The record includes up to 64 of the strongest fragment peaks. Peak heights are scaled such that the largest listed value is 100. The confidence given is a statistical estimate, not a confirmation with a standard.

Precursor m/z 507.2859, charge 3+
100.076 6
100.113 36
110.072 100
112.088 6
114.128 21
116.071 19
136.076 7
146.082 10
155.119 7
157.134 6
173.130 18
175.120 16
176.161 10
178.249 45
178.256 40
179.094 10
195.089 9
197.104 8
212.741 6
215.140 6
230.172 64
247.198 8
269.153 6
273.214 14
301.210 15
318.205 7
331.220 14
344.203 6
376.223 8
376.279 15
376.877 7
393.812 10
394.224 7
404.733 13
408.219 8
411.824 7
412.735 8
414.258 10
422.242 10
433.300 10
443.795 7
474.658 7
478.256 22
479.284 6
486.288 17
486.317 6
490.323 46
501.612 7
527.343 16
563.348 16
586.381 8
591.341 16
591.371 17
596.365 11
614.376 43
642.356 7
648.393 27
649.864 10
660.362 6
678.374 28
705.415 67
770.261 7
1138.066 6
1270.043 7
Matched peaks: {"376.279": "y1 +K(tmt)", "433.300": "y2 +G", "490.323": "y3 +G", "591.371": "y4 +T", "648.393": "y5 +G", "705.415": "y6 +G", "331.220": "b1 +(tmt)-T", "478.256": "b2 +M(ox)", "591.341": "b3 +I", "678.374": "b4 +S", "408.219": "b5^2 +H", "344.203": "y6-18^2", "412.735": "y7-18^2", "414.258": "b2-64", "527.343": "b3-64", "614.376": "b4-64", "660.362": "b4-18", "563.348": "a3", "501.612": "p-17^3", "110.072": "immonium H", "230.172": "cleaved tag"}
Leading candidate: (tmt)-TM(ox)ISHGGTGGK(tmt) (confident)
Molecular formula: C58[13C]8H112N16[15N]2O20S | Precursor error: +8.5 ppm | Backbone bonds with an ion: 10 of 10 | From protein: Peptidase M24 (Dhaf_1797, B8FQF3) | Position in protein: 74-84 | Organism: Desulfitobacterium hafniense | Residues the ladder does not order: none

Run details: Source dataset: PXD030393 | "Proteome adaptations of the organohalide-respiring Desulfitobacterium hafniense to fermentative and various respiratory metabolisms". Organism: Desulfitobacterium hafniense DCB-2. Digestion protease: trypsin. These are HCD spectra acquired on Orbitrap Fusion Lumos.